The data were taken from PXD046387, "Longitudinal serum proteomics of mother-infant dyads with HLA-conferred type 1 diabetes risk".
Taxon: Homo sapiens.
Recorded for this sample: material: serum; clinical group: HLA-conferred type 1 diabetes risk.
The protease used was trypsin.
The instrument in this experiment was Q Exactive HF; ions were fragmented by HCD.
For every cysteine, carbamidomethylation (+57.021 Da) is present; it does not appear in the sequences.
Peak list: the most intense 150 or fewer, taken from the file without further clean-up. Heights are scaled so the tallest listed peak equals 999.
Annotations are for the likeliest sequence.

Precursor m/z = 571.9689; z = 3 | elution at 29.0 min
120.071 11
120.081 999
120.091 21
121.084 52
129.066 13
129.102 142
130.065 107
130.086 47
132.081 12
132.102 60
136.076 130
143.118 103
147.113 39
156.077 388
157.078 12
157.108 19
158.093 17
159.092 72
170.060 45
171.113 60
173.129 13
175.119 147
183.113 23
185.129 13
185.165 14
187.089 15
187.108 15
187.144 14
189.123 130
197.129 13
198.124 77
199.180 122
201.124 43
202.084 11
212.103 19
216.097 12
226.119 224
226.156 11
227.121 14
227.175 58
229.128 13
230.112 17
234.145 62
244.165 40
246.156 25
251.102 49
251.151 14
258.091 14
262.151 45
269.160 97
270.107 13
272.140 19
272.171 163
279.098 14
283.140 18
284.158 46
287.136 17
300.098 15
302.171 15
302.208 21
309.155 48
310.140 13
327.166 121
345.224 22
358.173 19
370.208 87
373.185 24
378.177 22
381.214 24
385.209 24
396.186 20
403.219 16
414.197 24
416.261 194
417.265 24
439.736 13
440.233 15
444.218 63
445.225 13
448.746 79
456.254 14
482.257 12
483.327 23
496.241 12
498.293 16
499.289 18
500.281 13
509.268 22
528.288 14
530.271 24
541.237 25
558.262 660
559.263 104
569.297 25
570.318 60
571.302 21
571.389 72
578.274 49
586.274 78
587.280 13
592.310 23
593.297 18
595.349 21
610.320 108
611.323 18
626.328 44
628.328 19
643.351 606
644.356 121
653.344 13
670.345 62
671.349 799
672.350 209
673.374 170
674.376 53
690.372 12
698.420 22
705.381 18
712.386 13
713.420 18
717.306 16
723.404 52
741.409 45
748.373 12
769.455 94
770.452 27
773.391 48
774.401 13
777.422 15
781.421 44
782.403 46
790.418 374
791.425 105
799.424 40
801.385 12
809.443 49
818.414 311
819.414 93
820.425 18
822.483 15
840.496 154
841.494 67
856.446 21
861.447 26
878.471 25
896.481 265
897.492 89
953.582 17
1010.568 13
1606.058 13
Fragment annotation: 120.081 Imm-F, 121.084 Imm-F 13C, 156.077 y1, 157.078 y1 13C, 173.129 internal SL-CO, 183.113 internal SL-H2O, 198.124 internal PQ-CO, 201.124 internal SL, 212.103 internal QT-H2O, 226.119 internal PQ, 227.121 internal PQ 13C, 230.112 internal QT, 251.151 y2-H2O, 269.160 y2, 272.140 b2, 284.158 internal TSL-H2O, 287.136 internal TAN, 302.171 internal TSL, 327.166 b6-H2O(2+), 370.208 y3, 373.185 b3, 403.219 internal TSLT, 414.197 internal PQTS, 439.736 y8-H2O(2+), 440.233 y8-NH3(2+), 444.218 b4, 445.225 b4 13C, 448.746 y8(2+), 530.271 a5, 541.237 b5-NH3, 558.262 b5, 559.263 b5 13C, 570.318 y5, 628.328 internal PQTSLT, 643.351 a6, 644.356 a6 13C, 653.344 b6-H2O, 671.349 b6, 672.350 b6 13C, 781.421 y7-H2O, 782.403 y7-NH3, 790.418 a7, 791.425 a7 13C, 799.424 y7, 801.385 b7-NH3, 818.414 b7, 819.414 b7 13C, 878.471 y8-H2O, 896.481 y8, 897.492 y8 13C
Top hit: RDTANLFPQTSLTLH
Confidence: near certain
Theoretical neutral mass: 1712.8846 Da
Cleavages seen: 11 of 14
Precursor neutral mass: 1712.885 Da
Cleavage: one end was not made by the enzyme
Order not shown by the fragments: R1-D2, Q9-T10, S11-L12